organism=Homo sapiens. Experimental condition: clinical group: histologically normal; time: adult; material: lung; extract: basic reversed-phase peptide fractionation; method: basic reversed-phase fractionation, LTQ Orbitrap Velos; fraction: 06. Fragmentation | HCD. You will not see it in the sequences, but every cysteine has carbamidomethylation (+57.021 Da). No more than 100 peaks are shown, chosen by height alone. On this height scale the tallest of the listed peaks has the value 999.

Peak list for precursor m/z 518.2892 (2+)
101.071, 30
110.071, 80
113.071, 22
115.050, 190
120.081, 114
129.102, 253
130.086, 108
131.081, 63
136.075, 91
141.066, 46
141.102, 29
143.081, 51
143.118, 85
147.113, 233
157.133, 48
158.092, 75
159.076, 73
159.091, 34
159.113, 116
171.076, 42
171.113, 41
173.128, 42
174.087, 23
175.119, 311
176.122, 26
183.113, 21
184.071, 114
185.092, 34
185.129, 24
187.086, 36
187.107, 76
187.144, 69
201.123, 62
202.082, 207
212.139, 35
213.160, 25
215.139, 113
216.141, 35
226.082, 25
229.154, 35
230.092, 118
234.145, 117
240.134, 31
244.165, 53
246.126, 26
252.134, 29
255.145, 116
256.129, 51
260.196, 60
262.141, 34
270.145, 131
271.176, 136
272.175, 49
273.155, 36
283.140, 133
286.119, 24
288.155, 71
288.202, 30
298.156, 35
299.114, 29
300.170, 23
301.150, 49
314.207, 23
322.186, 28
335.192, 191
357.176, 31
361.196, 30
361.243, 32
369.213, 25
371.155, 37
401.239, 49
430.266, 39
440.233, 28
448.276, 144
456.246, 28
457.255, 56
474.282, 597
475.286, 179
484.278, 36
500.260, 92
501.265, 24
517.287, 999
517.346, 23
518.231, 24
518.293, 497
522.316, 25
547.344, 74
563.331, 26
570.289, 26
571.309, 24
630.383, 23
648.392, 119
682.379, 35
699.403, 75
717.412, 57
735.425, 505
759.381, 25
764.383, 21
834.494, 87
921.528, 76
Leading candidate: (carb)-ASVSTVLTSK, 0.99
Formula: C43H78N12O17
Calculated monoisotopic mass: 1034.5608 Da
Precursor error: +2.9 ppm
Share of listed intensity explained: 34%
Bond coverage: 9 of 9
Species: Homo sapiens
Stretches of unproven order: none
Fragment annotation: 735.425 y7 | 129.102 y1-H2O | 147.113 y1 | 202.082 b2 | 335.192 y3 | 115.050 b1 | 448.276 y4 | 283.140 b3-H2O | 270.145 internal-VST-H2O | 648.392 y6 | 234.145 y2 | 184.071 b2-H2O | 130.086 y1-NH3 | 834.494 y8 | 921.528 y9 | 547.344 y5 | 288.155 internal-VST | 717.412 y7-H2O | 301.150 b3 | 401.239 internal-STVL | 430.266 y4-H2O | 273.155 a3 | 570.289 b6-H2O | 314.207 internal-TVL | 174.087 a2 | 630.383 y6-H2O